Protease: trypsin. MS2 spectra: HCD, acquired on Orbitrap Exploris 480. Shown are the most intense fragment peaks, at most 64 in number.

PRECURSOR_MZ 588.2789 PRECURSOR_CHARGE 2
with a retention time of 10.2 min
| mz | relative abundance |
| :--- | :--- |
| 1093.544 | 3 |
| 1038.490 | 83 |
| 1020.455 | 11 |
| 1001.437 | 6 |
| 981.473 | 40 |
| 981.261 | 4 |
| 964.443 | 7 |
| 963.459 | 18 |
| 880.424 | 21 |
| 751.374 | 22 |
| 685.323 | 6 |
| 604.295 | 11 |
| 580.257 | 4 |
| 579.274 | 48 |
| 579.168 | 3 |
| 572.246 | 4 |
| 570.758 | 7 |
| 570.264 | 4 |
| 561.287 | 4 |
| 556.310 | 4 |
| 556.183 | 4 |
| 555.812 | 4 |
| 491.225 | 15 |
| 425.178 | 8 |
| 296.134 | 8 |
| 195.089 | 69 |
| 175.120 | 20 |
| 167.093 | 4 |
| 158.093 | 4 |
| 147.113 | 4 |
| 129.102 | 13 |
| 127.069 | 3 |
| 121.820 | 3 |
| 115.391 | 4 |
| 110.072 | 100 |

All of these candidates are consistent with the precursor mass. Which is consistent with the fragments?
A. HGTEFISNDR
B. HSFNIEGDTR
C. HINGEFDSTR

The answer is A. Matched b and y ions per candidate: 13 for A, 3 for B and 3 for C.

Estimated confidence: 99%
Assignments: 175.120 [y1] | 491.225 [y4] | 604.295 [y5] | 751.374 [y6] | 880.424 [y7] | 981.473 [y8] | 1038.490 [y9] | 195.089 [b2] | 296.134 [b3] | 425.178 [b4] | 572.246 [b5] | 685.323 [b6] | 1001.437 [b9] | 158.093 [y1-NH3] | 963.459 [y8-H2O] | 964.443 [y8-NH3] | 1020.455 [y9-H2O] | 167.093 [a2] | 579.274 [prec-H2O^2] | 110.072 [imm(H)]